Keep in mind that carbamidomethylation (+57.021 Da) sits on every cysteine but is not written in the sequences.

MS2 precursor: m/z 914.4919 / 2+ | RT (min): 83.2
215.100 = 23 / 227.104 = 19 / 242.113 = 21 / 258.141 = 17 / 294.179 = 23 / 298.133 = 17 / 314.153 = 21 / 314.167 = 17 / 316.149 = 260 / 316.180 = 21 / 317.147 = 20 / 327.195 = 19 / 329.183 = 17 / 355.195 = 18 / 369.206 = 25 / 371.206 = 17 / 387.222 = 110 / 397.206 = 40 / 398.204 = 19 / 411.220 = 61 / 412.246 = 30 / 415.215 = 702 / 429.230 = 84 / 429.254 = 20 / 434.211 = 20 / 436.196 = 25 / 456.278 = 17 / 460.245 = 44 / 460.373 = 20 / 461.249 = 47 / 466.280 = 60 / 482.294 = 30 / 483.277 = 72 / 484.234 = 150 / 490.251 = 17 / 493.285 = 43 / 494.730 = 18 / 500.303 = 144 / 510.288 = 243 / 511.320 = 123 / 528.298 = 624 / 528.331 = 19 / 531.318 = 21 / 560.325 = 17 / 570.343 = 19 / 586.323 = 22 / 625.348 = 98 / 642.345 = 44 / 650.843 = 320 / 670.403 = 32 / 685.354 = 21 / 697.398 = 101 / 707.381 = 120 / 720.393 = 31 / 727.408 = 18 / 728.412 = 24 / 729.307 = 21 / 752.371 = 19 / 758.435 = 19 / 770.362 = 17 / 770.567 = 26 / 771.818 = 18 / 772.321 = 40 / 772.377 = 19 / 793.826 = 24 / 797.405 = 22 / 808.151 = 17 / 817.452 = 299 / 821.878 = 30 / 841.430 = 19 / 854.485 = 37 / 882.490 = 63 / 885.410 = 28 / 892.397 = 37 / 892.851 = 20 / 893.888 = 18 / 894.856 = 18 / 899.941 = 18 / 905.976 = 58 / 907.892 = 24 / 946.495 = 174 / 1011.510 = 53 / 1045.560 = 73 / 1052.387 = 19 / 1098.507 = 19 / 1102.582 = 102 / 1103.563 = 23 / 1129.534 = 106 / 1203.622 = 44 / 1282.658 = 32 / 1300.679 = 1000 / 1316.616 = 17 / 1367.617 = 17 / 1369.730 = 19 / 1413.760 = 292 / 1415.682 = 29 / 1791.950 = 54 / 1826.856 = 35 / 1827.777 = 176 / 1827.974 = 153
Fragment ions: 1300.679 y12; 415.215 b4; 528.298 b5; 650.843 y12^2; 817.452 y7; 1413.760 y13; 316.149 b3; 510.288 b5-H2O; 946.495 y8; 1827.974 precursor; 484.234 int PTGVE; 500.303 a5; 707.381 y13^2; 387.222 a4; 1102.582 y10; 625.348 b6; 1045.560 y9; 882.490 b9; 905.976 precursor-NH3^2; 1011.510 b10; 460.245 y4; 1203.622 y11; 397.206 b4-H2O; 854.485 a9; 1282.658 y12-H2O; 720.393 y6; 215.100 int VD; 355.195 int PTGV; 258.141 int TGV; 298.133 b3-H2O; 314.167 int VDV
Possible peptides:
1. TVDVLPTGVEPFIVEGR - high
Mods: none | Calculated mass: 1826.9778 Da | Error: -4.7 ppm | Matched intensity: 71% | Backbone bonds with an ion: 10 of 16 | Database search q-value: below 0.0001 | From protein: Zonadhesin (ZAN, A0AAA9TEG3) | Observed mass: 1826.969 Da | Order taken from the database: T1-D3, F12-I13, V14-R17

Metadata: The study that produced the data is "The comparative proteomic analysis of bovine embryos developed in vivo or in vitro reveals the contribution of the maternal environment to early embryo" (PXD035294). The sample was taken from Bos taurus. Sample conditions: material: pool of 4 embryos; time: 4-6 cell stage. Cleaved with trypsin. For these measurements the instrument was timsTOF.